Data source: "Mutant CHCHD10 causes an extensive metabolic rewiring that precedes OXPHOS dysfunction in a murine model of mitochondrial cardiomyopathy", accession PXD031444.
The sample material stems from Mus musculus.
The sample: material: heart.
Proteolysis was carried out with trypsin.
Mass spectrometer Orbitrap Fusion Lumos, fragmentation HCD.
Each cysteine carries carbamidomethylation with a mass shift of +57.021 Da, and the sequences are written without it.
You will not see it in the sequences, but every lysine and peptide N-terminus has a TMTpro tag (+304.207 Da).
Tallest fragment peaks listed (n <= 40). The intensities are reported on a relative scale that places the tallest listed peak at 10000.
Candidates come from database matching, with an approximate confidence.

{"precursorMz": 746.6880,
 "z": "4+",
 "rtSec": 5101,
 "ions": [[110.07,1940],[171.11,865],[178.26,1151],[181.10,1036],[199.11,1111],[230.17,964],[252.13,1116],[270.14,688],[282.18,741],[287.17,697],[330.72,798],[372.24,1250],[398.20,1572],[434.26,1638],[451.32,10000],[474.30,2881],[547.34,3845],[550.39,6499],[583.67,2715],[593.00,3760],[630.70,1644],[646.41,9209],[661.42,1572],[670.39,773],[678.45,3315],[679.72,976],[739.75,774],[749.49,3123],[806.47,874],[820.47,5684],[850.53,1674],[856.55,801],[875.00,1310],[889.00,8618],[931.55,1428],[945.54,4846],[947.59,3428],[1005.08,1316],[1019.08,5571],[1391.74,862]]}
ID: ELVPIAAQLDREHLFPTAQVK
Assignment confidence: almost certain, 99%
Alternatives: -
PTMs: only the fixed ones
Monoisotopic mass: 2982.7152 Da
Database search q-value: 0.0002
Protein's organism: Mus musculus
Order not shown by the fragments: P4-I5, A6-E12
Explained peaks: Imm-H at 110.07 | int PT-CO at 171.11 | int PT-H2O at 181.10 | int PT at 199.11 | int PTA-H2O at 252.13 | int PTA at 270.14 | int PIA at 282.18 | int PTAQ at 398.20 | b1 at 434.26 | y1 at 451.32 | y6^2 at 474.30 | b2 at 547.34 | y2 at 550.39 | b13^3 at 593.00 | b14^3 at 630.70 | b3 at 646.41 | y3-NH3 at 661.42 | y3 at 678.45 | b15^3 at 679.72 | y4 at 749.49 | y11-H2O^2 at 806.47 | b12^2 at 820.47 | y5 at 850.53 | b5 at 856.55 | b13^2 at 889.00 | b14^2 at 945.54 | y6 at 947.59 | b15^2 at 1019.08